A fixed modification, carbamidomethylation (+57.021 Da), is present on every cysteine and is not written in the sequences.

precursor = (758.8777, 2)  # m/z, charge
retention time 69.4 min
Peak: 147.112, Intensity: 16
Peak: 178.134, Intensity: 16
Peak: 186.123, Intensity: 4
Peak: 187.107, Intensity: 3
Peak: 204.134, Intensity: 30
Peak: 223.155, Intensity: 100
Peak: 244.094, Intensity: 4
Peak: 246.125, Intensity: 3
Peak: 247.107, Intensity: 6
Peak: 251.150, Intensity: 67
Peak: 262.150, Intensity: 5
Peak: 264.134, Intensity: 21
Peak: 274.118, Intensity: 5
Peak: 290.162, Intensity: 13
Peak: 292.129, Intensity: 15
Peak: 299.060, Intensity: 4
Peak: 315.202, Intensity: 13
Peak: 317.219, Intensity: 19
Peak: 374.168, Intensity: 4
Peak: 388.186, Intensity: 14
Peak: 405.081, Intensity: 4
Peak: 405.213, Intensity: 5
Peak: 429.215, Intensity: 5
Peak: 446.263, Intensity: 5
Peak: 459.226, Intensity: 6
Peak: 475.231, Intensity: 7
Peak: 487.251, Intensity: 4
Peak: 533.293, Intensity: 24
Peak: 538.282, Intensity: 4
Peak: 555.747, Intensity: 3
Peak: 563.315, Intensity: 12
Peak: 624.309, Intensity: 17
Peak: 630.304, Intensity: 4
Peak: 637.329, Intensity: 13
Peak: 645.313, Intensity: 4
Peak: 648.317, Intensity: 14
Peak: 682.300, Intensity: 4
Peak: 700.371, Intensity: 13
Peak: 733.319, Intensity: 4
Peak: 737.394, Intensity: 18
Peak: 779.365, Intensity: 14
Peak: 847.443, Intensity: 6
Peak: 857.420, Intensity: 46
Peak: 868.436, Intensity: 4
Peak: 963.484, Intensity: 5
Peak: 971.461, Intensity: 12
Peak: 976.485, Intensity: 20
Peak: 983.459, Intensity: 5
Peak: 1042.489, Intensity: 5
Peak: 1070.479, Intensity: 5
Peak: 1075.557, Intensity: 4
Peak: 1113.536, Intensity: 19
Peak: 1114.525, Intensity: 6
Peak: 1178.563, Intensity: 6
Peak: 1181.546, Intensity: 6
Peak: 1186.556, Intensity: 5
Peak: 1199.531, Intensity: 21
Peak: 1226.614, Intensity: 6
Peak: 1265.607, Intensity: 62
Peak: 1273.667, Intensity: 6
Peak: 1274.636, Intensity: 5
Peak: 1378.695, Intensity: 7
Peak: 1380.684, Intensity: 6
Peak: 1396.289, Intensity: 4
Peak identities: 147.11 is y1 +K, 204.13 is y2 +G, 317.22 is y3 +I, 446.26 is y4 +E, 533.29 is y5 +S, 648.32 is y6 +D, 779.37 is y7 +M, 963.48 is y9 +AL, 1178.56 is y11 +SQ, 1265.61 is y12 +S, 1378.70 is y13 +I, 251.15 is b2 +HI, 624.31 is b6, 737.39 is b7 +L, 868.44 is b8 +M, 983.46 is b9 +D, 1070.48 is b10 +S, 1199.53 is b11 +E, 186.12 is y2-H2O, 187.11 is y2-NH3, 630.30 is y6-H2O, 1181.55 is b11-H2O, 223.16 is a2, 374.17 is internal SSQA
Peptide call: HISSQALMDSEIGK via the M+1 peak
Posterior probability: 0.90
Mods: none
Molecular formula: C63H106N18O23S
Theoretical neutral mass: 1514.7399 Da
Backbone bonds with an ion: 12 of 13

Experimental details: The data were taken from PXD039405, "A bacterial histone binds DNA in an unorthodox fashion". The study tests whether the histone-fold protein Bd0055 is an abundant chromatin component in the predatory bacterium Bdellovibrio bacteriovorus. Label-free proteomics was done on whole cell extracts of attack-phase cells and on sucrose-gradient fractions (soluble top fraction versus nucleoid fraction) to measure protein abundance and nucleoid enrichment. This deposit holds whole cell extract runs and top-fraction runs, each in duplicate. Protein cleavage by trypsin. Method used for fragmentation: HCD.